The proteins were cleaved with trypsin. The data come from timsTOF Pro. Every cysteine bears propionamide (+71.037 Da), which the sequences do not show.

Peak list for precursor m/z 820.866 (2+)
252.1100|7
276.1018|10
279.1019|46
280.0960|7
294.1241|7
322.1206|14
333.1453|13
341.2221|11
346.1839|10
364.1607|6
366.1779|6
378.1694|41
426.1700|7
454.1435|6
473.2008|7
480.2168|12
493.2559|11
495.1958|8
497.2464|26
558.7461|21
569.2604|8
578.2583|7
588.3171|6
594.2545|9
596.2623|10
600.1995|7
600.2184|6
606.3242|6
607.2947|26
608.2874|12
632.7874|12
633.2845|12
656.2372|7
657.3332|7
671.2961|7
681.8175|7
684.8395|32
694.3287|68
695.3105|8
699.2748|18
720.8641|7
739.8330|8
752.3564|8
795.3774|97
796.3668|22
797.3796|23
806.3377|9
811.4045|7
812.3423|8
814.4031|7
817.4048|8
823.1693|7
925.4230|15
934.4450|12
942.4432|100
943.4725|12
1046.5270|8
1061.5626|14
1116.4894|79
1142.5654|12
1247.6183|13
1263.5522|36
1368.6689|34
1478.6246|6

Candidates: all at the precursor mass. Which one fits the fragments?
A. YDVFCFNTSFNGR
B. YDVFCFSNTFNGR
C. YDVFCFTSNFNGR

It's C: YDVFCFTSNFNGR. The b and y ions that match come to 11 for A, 11 for B and 13 for C.

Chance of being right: 0.99
Fragment annotation:
346.1839 y3
493.2559 y4
607.2947 y5
694.3287 y6
795.3774 y7
942.4432 y8
1116.4894 y9
558.7461 y9 2+
1263.5522 y10
681.8175 y11 2+
279.1019 b2
378.1694 b3
699.2748 b5
925.4230 y8-NH3
812.3423 p-NH3 2+
322.1206 FC internal